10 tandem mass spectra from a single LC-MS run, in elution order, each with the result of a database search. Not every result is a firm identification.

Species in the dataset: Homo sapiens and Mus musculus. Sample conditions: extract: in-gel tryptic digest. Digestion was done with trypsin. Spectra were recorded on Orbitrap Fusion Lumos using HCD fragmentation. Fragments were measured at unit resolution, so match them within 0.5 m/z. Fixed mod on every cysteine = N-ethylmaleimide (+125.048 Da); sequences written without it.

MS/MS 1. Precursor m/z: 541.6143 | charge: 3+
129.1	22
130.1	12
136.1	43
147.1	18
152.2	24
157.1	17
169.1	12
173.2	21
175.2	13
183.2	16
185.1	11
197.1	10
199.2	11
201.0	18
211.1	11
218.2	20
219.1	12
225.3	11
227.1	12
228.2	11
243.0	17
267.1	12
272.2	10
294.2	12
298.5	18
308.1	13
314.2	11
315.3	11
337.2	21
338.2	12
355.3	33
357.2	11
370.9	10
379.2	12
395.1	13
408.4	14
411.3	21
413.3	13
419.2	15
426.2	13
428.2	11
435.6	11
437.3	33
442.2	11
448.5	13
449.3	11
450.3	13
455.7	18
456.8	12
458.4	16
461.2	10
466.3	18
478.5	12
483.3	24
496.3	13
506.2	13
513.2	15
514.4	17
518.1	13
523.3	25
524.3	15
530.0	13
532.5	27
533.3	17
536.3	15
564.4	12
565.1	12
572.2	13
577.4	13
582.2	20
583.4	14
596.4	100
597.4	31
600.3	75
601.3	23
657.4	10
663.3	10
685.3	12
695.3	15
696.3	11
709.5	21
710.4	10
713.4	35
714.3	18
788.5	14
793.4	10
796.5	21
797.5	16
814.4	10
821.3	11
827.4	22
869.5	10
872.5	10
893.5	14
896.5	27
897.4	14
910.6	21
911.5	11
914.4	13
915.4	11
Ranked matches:
1. (ac)-HQEYLNSILQHAK, 0.75
2. anything else, 0.25
Annotation: 129.1 is y1-18 | 136.1 is Y immonium | 147.1 is y1 | 152.2 is a1 | 218.2 is y2 | 308.1 is b2 | 355.3 is y3 | 437.3 is b3 | 466.3 is y4-17 | 483.3 is y4 | 514.4 is b8^2 | 596.4 is y5 | 597.4 is y5 13C | 600.3 is b4 | 601.3 is b4 13C | 695.3 is b5-18 | 709.5 is y6 | 710.4 is y6 13C | 713.4 is b5 | 714.3 is b5 13C | 796.5 is y7 | 827.4 is b6 | 910.6 is y8 | 911.5 is y8 13C | 914.4 is b7

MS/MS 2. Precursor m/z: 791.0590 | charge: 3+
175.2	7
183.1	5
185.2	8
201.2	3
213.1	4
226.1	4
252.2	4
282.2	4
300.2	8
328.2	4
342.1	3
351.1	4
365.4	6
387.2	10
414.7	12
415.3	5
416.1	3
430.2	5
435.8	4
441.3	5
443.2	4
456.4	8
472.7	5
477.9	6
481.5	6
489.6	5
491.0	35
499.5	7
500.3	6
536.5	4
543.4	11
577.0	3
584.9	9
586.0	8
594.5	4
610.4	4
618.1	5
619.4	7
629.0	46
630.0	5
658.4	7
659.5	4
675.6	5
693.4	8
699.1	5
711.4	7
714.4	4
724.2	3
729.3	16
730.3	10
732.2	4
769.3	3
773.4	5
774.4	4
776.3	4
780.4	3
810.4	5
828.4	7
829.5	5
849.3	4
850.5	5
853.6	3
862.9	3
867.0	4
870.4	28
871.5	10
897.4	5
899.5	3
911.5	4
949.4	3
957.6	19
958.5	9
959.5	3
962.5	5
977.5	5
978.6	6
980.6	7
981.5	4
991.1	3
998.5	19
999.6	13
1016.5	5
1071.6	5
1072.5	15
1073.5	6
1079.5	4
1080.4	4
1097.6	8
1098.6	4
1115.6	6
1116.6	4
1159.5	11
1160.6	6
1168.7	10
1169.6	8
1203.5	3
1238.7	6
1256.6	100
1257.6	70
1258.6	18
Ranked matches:
1. (ac)-EDKGTGVVTSVPSDSPDDIAALR, 0.45
2. (ac)-EDKGTGVVTSVPSDSPDDLAALR, 0.20
3. anything else, 0.35
The I/L forms fit the peaks equally well.
Annotation (best match): 175.2 is y1 | 387.2 is a3 or y7^2 | 414.7 is b8^2 | 430.2 is y4 | 456.4 is b9-18^2 | 543.4 is y5 | 629.0 is y12^2 | 658.4 is y6 | 729.3 is b7 | 730.3 is b7 13C | 773.4 is y7 | 810.4 is b8-18 | 828.4 is b8 | 870.4 is y8 | 911.5 is b9-18 | 957.6 is y9 | 958.5 is y9 13C | 1016.5 is b10 | 1072.5 is y10 | 1073.5 is y10 13C | 1097.6 is b11-18 | 1098.6 is b11-18 13C | 1115.6 is b11 | 1116.6 is b11 13C | 1159.5 is y11 | 1160.6 is y11 13C | 1256.6 is y12 | 1257.6 is y12 13C

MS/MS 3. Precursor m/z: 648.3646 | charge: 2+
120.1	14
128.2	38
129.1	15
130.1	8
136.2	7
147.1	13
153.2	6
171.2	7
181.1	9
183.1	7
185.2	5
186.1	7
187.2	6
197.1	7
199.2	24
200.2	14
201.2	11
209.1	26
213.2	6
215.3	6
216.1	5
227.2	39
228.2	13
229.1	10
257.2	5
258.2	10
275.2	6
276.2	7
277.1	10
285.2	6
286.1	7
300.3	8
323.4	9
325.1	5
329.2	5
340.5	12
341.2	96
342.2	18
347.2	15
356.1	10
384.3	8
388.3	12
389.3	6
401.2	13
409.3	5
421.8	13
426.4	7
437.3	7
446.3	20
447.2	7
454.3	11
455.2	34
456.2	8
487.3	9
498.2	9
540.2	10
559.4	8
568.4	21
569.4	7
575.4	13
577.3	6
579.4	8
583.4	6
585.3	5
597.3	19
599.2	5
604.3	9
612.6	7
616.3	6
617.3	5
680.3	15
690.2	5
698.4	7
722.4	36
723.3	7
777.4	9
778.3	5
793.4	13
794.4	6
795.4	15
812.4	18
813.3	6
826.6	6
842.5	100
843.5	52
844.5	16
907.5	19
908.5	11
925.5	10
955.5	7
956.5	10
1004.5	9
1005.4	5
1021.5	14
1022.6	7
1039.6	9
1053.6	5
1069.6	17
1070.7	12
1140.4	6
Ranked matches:
1. (ac)-LANLPEEVIQK, 0.75
2. anything else, 0.25
Annotation: 128.2 is a1 | 147.1 is y1 | 199.2 is a2 | 209.1 is b2-18 | 227.2 is b2 | 257.2 is y2-18 | 275.2 is y2 | 341.2 is b3 | 388.3 is y3 | 421.8 is y7^2 | 437.3 is b4-17 | 454.3 is b4 | 487.3 is y4 | 616.3 is y5 | 680.3 is b6 | 842.5 is y7 | 843.5 is y7 13C | 955.5 is y8 | 1004.5 is b9-17 | 1005.4 is b9-17 13C | 1021.5 is b9 | 1022.6 is b9 13C | 1069.6 is y9 | 1070.7 is y9 13C

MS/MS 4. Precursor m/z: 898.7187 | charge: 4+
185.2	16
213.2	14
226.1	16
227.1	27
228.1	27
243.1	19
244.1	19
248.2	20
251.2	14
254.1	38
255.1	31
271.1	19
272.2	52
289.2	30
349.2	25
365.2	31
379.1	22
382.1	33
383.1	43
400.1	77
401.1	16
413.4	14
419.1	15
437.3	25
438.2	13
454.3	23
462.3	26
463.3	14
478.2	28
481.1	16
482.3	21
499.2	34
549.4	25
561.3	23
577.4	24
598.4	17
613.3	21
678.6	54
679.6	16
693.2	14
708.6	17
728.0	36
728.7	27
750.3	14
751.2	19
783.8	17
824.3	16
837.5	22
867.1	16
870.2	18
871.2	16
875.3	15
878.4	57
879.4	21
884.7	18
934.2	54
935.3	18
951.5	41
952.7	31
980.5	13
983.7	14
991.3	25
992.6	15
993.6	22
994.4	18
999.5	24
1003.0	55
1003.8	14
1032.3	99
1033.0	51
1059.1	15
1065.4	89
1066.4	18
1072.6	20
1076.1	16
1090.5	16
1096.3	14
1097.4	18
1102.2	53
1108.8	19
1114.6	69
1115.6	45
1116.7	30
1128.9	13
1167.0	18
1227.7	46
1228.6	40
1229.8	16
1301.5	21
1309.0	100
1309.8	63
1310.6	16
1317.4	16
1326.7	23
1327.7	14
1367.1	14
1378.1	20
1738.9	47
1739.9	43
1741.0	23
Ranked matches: unidentified

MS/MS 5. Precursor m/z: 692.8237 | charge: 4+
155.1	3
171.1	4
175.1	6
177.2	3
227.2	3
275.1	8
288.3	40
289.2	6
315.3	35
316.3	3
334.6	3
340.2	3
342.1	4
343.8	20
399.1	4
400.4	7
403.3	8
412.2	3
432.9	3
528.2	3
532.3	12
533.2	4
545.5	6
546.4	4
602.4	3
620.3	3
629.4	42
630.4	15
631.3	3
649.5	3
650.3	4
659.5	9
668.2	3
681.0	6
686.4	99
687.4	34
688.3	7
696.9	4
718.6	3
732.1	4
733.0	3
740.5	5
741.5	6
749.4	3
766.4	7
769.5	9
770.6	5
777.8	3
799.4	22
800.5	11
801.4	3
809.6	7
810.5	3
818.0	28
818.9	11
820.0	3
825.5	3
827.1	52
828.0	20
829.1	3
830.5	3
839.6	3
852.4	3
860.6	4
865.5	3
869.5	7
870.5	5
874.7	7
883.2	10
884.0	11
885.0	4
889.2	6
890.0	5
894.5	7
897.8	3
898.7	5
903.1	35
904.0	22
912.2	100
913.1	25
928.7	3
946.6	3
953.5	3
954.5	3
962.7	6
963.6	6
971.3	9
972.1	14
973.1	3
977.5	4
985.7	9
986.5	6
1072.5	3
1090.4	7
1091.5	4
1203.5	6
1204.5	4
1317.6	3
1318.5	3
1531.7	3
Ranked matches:
1. (ac)-YSHDFNFHINYGDLGFLGPEDLR, 0.80
2. anything else, 0.20
Annotation: 175.1 is y1 | 275.1 is b2-18 | 288.3 is y2 | 315.3 is y5^2 | 343.8 is y6^2 | 403.3 is y3 | 412.2 is b3-18 | 532.3 is y4 | 533.2 is y4 13C | 629.4 is y5 | 630.4 is y5 13C | 659.5 is b10^2 | 686.4 is y6 | 687.4 is y6 13C | 769.5 is b12^2 | 799.4 is y7 | 800.5 is y7 13C | 818.0 is b13-18^2 | 827.1 is b13^2 | 883.2 is b14^2 | 903.1 is b15-18^2 | 912.2 is b15^2 | 946.6 is y8 | 953.5 is b7 | 985.7 is b16^2 | 1072.5 is b8-18 | 1090.4 is b8 | 1091.5 is b8 13C | 1203.5 is b9 | 1204.5 is b9 13C | 1317.6 is b10 | 1318.5 is b10 13C

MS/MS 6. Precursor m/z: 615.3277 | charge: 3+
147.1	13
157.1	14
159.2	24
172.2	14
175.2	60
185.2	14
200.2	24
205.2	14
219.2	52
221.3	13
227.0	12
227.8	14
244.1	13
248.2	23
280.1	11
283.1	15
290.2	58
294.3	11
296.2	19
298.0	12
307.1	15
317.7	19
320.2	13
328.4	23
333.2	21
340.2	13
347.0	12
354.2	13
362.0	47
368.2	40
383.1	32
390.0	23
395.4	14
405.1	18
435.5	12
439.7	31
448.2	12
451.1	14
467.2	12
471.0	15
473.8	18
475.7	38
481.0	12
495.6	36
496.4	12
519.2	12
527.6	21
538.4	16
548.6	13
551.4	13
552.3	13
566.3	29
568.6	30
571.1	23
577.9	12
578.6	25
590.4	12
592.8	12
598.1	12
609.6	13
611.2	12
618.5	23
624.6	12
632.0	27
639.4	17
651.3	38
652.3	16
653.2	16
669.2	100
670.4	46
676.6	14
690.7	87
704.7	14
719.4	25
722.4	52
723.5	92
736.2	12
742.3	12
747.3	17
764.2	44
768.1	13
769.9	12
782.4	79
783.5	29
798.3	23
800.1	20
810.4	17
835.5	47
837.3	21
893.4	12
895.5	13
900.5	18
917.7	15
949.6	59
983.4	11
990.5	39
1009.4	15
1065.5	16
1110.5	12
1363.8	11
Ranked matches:
1. (+26)-FGHLGLAINLITYDDR, 0.70
2. anything else, 0.30
Annotation: 175.2 is y1 | 290.2 is y2 | 340.2 is a3 | 362.0 is b7^2 | 368.2 is b3 | 405.1 is y3 | 475.7 is b9^2 | 538.4 is b5 | 609.6 is prec-18^3 | 651.3 is b6 | 652.3 is b6 13C | 669.2 is y5 | 670.4 is y5 13C | 722.4 is b7 | 782.4 is y6 | 783.5 is y6 13C | 835.5 is b8 or b15^2 | 895.5 is y7 | 949.6 is b9 | 1009.4 is y8 | 1363.8 is y12

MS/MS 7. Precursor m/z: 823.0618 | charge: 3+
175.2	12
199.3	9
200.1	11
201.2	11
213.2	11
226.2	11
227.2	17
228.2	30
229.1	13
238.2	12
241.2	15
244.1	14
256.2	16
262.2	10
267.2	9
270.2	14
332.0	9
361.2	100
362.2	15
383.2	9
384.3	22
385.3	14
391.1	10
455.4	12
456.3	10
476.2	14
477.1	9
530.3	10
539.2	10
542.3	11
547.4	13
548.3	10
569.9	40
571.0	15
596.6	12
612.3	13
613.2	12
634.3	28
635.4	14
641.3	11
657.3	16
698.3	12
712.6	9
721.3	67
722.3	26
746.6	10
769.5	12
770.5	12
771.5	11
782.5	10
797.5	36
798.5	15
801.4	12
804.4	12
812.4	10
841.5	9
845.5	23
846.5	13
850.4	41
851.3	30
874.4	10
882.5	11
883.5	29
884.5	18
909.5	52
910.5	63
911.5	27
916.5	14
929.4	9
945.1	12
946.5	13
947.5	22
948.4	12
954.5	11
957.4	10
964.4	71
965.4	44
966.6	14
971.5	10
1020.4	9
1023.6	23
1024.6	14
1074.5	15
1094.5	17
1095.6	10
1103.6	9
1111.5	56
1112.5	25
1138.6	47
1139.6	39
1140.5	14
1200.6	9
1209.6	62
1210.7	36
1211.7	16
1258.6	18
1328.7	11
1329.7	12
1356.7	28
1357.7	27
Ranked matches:
1. (ac)-NVTFHGVLLDAFFNESSADWR, 0.35
2. anything else, 0.65
Annotation: 175.2 is y1 | 228.2 is a2 | 361.2 is y2 | 362.2 is y2 13C | 476.2 is y3 | 547.4 is y4 | 569.9 is b10^2 | 634.3 is y5 | 635.4 is y5 13C | 641.3 is b5 | 698.3 is b6 | 721.3 is y6 | 722.3 is y6 13C | 769.5 is a7 | 797.5 is b7 | 798.5 is b7 13C | 850.4 is y7 | 874.4 is b15^2 | 882.5 is a8 | 910.5 is b8 | 911.5 is b8 13C | 964.4 is y8 | 965.4 is y8 13C | 1023.6 is b9 | 1024.6 is b9 13C | 1111.5 is y9 | 1112.5 is y9 13C | 1138.6 is b10 | 1139.6 is b10 13C | 1209.6 is b11 | 1210.7 is b11 13C | 1258.6 is y10 | 1329.7 is y11 | 1356.7 is b12 | 1357.7 is b12 13C

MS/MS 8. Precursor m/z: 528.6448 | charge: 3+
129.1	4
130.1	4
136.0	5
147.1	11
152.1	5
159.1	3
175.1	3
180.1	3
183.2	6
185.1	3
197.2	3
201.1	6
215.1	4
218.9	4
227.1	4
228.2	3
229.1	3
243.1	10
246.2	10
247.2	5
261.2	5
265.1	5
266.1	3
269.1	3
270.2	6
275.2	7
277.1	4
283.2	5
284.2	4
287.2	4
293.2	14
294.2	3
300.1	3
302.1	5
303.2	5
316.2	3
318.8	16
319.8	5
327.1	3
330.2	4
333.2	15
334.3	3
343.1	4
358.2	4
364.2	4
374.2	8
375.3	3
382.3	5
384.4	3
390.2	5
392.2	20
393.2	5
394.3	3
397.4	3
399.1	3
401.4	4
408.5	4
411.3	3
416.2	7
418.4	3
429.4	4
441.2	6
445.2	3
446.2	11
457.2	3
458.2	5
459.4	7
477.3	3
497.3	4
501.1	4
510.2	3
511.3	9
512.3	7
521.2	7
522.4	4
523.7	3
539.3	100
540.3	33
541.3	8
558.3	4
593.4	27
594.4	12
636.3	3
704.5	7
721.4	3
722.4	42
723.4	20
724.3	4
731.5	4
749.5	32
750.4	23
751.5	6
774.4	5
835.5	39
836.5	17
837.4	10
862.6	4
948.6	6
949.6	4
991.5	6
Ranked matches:
1. (ac)-HLVFPLLEFLSVK, 0.85
2. anything else, 0.15
Annotation: 147.1 is y1 | 152.1 is a1 | 180.1 is b1 | 246.2 is y2 | 275.2 is b2-18 | 293.2 is b2 | 318.8 is b5^2 | 333.2 is y3 | 364.2 is a3 | 374.2 is b3-18 | 392.2 is b3 | 393.2 is b3 13C | 446.2 is y4 | 511.3 is a4 | 539.3 is b4 | 540.3 is b4 13C | 593.4 is y5 | 594.4 is y5 13C | 636.3 is b5 | 722.4 is y6 | 723.4 is y6 13C | 749.5 is b6 | 835.5 is y7 | 836.5 is y7 13C | 862.6 is b7 | 948.6 is y8 | 949.6 is y8 13C | 991.5 is b8

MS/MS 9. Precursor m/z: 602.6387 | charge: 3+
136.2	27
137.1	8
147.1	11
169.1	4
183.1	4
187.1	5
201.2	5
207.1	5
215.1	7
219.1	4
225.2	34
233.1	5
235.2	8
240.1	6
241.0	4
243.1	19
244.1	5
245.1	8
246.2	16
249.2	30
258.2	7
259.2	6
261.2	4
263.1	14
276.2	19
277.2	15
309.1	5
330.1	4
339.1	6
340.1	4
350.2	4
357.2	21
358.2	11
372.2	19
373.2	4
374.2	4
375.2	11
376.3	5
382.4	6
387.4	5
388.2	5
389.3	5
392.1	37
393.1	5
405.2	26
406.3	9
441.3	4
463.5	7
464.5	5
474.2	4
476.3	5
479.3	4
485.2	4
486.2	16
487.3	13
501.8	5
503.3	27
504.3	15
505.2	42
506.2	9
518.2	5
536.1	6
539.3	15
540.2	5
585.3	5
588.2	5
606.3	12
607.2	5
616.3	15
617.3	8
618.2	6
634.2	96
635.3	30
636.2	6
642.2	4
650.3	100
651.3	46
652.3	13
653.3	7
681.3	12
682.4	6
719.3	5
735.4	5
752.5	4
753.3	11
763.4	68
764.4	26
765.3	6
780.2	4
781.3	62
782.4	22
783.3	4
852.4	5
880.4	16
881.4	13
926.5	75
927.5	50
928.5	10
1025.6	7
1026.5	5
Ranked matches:
1. (ac)-ISFDEFVYIFQEVK, 0.85
2. anything else, 0.15
Annotation: 136.2 is Y immonium | 147.1 is y1 | 215.1 is a2 | 225.2 is b2-18 | 243.1 is b2 | 246.2 is y2 | 357.2 is y3-18 | 372.2 is b3-18 | 373.2 is b3-18 13C | 375.2 is y3 | 486.2 is y4-17 | 503.3 is y4 | 505.2 is b4 | 506.2 is b4 13C | 606.3 is a5 | 616.3 is b5-18 | 617.3 is b5-18 13C | 634.2 is b5 | 635.3 is b5 13C | 650.3 is y5 | 753.3 is a6 | 763.4 is y6 | 764.4 is y6 13C | 781.3 is b6 | 880.4 is b7 | 926.5 is y7 | 927.5 is y7 13C | 1025.6 is y8 | 1026.5 is y8 13C

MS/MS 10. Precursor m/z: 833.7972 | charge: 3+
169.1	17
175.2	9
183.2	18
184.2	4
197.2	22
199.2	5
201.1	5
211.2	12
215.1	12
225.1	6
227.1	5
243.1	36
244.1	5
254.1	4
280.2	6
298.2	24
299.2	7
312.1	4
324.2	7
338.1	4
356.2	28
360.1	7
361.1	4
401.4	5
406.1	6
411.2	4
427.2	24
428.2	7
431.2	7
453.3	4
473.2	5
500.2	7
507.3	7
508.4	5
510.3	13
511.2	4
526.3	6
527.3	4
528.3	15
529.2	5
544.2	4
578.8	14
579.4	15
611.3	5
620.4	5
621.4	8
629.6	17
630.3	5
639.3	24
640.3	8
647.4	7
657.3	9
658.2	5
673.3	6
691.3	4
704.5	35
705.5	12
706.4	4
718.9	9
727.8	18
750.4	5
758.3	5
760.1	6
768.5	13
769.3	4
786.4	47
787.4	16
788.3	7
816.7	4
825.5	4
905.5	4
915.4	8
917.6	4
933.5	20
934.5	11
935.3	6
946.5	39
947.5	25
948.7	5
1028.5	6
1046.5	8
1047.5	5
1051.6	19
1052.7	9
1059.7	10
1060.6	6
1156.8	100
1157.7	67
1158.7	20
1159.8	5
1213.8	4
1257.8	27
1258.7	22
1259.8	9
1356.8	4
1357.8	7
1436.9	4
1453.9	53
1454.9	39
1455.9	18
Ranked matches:
1. (ac)-AELATEEFLPVTPILEGFVILR, 0.85
2. anything else, 0.15
Annotation: 175.2 is y1 | 201.1 is y3^2 | 215.1 is a2 | 225.1 is b2-18 | 243.1 is b2 | 324.2 is y5^2 | 356.2 is b3 | 401.4 is y3 | 427.2 is b4 | 428.2 is b4 13C | 510.3 is b5-18 | 511.2 is b5-18 13C | 528.3 is b5 | 529.2 is b5 13C | 629.6 is y11^2 | 639.3 is b6-18 | 640.3 is b6-18 13C | 647.4 is y5 | 657.3 is b6 | 658.2 is b6 13C | 704.5 is y6 | 705.5 is y6 13C | 727.8 is y13^2 | 768.5 is b14-18^2 or b7-18 | 786.4 is b7 | 787.4 is b7 13C | 915.4 is b8-18 | 933.5 is b8 | 934.5 is b8 13C | 946.5 is y8 | 947.5 is y8 13C | 1046.5 is b9 | 1047.5 is b9 13C | 1059.7 is y9 | 1060.6 is y9 13C | 1156.8 is y10 | 1157.7 is y10 13C | 1257.8 is y11 | 1258.7 is y11 13C | 1356.8 is y12 | 1436.9 is y13-17 | 1453.9 is y13 | 1454.9 is y13 13C